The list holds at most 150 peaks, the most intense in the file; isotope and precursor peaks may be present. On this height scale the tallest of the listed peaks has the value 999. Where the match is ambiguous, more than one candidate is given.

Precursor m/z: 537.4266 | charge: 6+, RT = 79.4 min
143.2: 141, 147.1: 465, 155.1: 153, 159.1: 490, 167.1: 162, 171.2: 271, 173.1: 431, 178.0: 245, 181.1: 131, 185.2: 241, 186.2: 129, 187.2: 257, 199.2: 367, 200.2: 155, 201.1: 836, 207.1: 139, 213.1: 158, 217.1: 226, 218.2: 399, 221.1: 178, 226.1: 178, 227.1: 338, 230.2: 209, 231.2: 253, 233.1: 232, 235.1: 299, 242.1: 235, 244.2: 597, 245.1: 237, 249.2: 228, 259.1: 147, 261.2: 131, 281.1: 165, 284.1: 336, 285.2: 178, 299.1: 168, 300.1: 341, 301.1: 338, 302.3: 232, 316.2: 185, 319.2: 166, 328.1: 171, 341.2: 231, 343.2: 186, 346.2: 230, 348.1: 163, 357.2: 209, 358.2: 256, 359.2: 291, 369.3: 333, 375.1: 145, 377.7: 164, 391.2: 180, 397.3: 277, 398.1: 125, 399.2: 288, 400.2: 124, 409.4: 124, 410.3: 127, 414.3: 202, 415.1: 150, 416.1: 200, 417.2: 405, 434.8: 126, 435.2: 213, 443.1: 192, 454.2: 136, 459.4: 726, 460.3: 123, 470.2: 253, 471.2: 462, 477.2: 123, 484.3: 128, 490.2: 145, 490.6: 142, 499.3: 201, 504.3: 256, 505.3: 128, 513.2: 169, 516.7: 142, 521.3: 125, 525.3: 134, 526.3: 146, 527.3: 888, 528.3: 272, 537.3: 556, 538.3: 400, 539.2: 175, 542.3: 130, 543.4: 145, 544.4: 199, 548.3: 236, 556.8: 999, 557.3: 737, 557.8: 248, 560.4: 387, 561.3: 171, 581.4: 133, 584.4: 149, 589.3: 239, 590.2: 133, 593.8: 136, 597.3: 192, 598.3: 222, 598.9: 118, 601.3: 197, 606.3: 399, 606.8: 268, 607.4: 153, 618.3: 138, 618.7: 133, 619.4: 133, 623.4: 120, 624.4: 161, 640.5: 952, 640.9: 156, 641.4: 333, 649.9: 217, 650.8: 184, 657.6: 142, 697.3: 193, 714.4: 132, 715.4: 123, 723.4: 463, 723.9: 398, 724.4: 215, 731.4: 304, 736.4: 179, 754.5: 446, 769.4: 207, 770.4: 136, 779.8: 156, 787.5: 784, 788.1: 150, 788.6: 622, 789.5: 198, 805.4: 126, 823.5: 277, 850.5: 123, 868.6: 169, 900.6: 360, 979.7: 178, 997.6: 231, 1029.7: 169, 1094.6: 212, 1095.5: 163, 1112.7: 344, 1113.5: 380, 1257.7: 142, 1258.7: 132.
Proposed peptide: none found

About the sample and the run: Protease for the digest: trypsin. The method of fragmentation was HCD. MS2 resolution: low (0.5 m/z tolerance).